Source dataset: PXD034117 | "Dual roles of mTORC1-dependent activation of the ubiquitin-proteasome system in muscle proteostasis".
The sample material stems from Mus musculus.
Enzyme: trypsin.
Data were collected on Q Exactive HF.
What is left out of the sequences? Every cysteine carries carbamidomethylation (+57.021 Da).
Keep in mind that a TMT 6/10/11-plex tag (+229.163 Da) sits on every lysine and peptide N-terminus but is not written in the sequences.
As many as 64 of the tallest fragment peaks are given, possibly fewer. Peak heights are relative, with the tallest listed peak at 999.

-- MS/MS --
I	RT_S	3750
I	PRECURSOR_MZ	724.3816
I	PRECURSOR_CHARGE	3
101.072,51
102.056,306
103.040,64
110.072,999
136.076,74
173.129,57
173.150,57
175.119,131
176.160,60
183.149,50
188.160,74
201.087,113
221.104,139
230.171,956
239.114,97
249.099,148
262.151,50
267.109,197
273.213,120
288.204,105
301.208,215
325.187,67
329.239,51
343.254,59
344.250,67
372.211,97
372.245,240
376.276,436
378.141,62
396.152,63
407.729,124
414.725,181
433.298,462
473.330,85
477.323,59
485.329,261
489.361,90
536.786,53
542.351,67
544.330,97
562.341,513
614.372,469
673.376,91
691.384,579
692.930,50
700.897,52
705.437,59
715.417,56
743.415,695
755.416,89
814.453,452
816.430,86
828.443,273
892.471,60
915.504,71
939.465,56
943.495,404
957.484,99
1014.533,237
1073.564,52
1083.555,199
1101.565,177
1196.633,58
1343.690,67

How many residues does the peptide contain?
It contains 16 residues.

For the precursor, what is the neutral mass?
(m/z − 1.00728) × 3 = 2170.123 Da.

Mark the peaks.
[(376.276, "y1 +K"), (433.298, "y2 +G"), (562.341, "y3 +E"), (691.384, "y4 +E"), (828.443, "y5 +H"), (414.725, "y5 2+"), (957.484, "y6 +E"), (301.208, "b1 +A"), (372.245, "b2 +A"), (485.329, "b3 +L"), (614.372, "b4 +E"), (743.415, "b5 +E"), (814.453, "b6 +A"), (943.495, "b7 +E"), (1014.533, "b8 +A"), (1101.565, "b9 +S"), (1343.690, "b11 +LE"), (544.330, "y3-H2O"), (673.376, "y4-H2O"), (1083.555, "b9-H2O"), (1196.633, "b10-H2O"), (273.213, "a1"), (344.250, "a2"), (715.417, "a5"), (915.504, "a7"), (1073.564, "a9"), (201.087, "EA internal"), (239.114, "EH-CO internal"), (249.099, "EH-H2O internal"), (267.109, "EH internal"), (378.141, "EHE-H2O internal"), (396.152, "EHE internal"), (102.056, "E immonium"), (110.072, "H immonium"), (230.171, "tag ion")]

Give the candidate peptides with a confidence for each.
AALEEAEASLEHEEGK [high]

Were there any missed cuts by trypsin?
It has none.

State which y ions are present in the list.
y1, y2, y3, y4, y5 and y6.